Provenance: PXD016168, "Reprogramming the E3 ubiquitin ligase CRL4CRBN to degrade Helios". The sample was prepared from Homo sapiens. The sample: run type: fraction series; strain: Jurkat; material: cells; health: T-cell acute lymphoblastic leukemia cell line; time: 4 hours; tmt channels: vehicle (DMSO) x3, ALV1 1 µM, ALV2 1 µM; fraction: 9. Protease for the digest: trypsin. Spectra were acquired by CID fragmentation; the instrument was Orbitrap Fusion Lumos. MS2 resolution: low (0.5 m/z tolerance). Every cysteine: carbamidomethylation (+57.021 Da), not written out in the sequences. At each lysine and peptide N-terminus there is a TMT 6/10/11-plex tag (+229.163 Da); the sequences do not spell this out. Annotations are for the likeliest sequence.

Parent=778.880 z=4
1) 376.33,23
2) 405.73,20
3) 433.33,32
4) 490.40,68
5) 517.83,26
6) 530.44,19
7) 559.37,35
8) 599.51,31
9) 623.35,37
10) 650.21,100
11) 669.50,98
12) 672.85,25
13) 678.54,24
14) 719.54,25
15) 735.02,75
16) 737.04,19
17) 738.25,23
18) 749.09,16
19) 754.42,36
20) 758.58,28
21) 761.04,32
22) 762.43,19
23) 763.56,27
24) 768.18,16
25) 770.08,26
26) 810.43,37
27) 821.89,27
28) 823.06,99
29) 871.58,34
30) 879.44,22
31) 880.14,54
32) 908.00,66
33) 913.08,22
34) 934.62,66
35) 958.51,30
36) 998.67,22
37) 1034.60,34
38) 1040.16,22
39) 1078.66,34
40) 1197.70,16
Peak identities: y1 +K (376.33), y2 +G (433.33), y3 +G (490.40), y5 +CC (810.43), y5^2 (405.73), y7^2 +CF (559.37), y8^2 +Q (623.35), y9^2 +V (672.85), y10^2 +Q (737.04), y12^2 +GD (823.06), y13^2 +I (879.44), y14^2 +G (908.00), y15^2 +T (958.51), y16^2 +Y (1040.16), b6 (758.58), b7 +L (871.58), b8 +Y (1034.60), b8^2 (517.83), b9 +Y (1197.70), b11^2 +TG (678.54), b12^2 +I (735.02), b13^2 +G (763.56), b16^2 +DQV (934.62), b17^2 +Q (998.67), b18^2 +C (1078.66), b13-H2O^2 (754.42)
What it could be:
1. ELASAGLYYTGIGDQVQCFCCGGK, near certain
Calculated mass: 3111.4870 Da
Cleavages seen: 17 of 23
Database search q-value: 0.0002
Taxon: Homo sapiens
Residues whose order the peaks leave open: E1-G6